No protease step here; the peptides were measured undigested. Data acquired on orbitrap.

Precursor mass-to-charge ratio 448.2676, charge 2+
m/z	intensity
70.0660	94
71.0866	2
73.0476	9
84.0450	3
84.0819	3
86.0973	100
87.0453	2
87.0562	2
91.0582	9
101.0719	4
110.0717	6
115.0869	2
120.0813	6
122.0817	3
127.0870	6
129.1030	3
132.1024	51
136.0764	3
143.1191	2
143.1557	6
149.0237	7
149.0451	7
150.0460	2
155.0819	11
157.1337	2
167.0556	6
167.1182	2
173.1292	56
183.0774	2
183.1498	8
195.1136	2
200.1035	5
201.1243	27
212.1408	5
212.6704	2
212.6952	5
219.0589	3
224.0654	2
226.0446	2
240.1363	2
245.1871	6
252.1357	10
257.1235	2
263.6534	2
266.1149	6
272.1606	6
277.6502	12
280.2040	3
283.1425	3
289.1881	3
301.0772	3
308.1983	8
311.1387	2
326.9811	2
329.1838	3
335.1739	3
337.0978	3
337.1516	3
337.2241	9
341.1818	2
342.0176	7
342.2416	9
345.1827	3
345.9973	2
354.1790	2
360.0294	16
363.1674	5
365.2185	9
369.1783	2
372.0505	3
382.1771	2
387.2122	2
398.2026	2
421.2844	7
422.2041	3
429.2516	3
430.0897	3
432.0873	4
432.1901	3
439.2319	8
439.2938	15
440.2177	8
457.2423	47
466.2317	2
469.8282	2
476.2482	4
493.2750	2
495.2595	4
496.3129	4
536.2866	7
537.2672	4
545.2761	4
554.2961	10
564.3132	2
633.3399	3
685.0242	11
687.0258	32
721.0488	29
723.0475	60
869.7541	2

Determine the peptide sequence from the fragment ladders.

A precursor at m/z 448.2676 with charge 2+ means a neutral mass of 894.521 Da.

The y-ion series, read from the C-terminus, with a start of 19.018 (water plus a proton):
y1 132.1024: +113.0846 = L/I
y2 245.1871: +113.0847 = L/I
y3 342.2416: +97.0545 = P
y4 439.2938: +97.0522 = P
y5 496.3129: +57.0191 = G
Between the last y ion and the whole peptide (MH+): 399.22 = a gap of unknown composition

b ladder as read from the N-terminus, with a proton (1.007) as the base:
b2 201.1243: +200.1170 = a gap, perhaps L/I + S, or T + V
b3 272.1606: +71.0363 = A
b5 457.2423: +185.0817 = a gap, perhaps A + N, or G + Q
b6 554.2961: +97.0538 = P
Last b -> MH+ - H2O (whole peptide): 323.22 = a gap of unknown composition

b 272.1606 plus y 496.3129 differs from the neutral mass plus two protons by 128.06 = Q

Putting the steps together: [200.1170 Da]AQGPPLL. This is not a full sequence. Read L as L or I.

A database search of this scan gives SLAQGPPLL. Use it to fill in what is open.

The gap of 200.1170 is SL, calculated 200.116.
Total: 894.517 Da calculated, 894.521 Da from the precursor.

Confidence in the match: 99%
Interpreted peaks: 70.0660 [immonium P], 84.0450 [immonium Q-17], 86.0973 [immonium L/I], 101.0719 [immonium Q], 127.0870 [int(GP-28)], 132.1024 [y1], 155.0819 [int(GP)], 167.1182 [int(PP-28)], 173.1292 [a2], 195.1136 [int(PP)], 200.1035 [int(AQ)], 201.1243 [b2], 245.1871 [y2], 252.1357 [int(GPP)], 257.1235 [int(AQG)], 272.1606 [b3], 283.1425 [int(QGP)], 308.1983 [int(PPL)], 342.2416 [y3], 354.1790 [int(AQGP)], 365.2185 [int(GPPL)], 421.2844 [y4-18], 439.2319 [b5-18], 439.2938 [y4], 440.2177 [b5-17], 457.2423 [b5], 496.3129 [y5], 536.2866 [b6-18], 537.2672 [b6-17], 554.2961 [b6], 633.3399 [b7-18]